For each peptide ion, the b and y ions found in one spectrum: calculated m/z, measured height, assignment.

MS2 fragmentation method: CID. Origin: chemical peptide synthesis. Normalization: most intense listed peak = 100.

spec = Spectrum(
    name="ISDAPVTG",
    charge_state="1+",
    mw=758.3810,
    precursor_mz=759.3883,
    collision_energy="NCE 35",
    peaks=[(373.208, 100, "y4"), (387.187, 6, "b4"), (444.245, 9, "y5"), (484.240, 8, "b5"), (559.272, 11, "y6"), (583.309, 52, "b6"), (646.304, 3, "y7"), (684.356, 46, "b7")]
)

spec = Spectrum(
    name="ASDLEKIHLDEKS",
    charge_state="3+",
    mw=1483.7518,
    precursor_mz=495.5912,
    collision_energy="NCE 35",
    peaks=[(159.076, 9, "b2"), (234.145, 7, "y2"), (274.103, 16, "b3"), (296.153, 3, "y5++"), (322.666, 1, "b6++"), (363.187, 29, "y3"), (364.682, 9, "y6++"), (379.208, 4, "b7++"), (387.187, 6, "b4"), (421.224, 12, "y7++"), (447.738, 29, "b8++"), (478.214, 51, "y4"), (485.272, 16, "y8++"), (504.280, 12, "b9++"), (516.230, 10, "b5"), (549.793, 54, "y9++"), (561.793, 90, "b10++"), (591.298, 37, "y5"), (606.335, 94, "y10++"), (626.314, 53, "b11++"), (644.325, 6, "b6"), (663.849, 100, "y11++"), (690.362, 84, "b12++"), (707.365, 59, "y12++"), (728.357, 12, "y6"), (757.409, 9, "b7"), (841.441, 6, "y7"), (894.468, 3, "b8"), (1007.552, 1, "b9")]
)

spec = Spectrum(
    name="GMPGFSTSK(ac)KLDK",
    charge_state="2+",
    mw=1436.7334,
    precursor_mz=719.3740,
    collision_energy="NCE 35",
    peaks=[(375.224, 1, "y3"), (490.212, 1, "b5"), (548.306, 1, "y9++"), (577.244, 1, "b6"), (625.343, 100, "y11++"), (673.424, 1, "y5"), (760.456, 2, "y6"), (861.504, 3, "y7"), (948.536, 6, "y8"), (1095.604, 1, "y9"), (1152.626, 2, "y10"), (1176.608, 1, "b11"), (1249.679, 3, "y11"), (1291.635, 2, "b12")]
)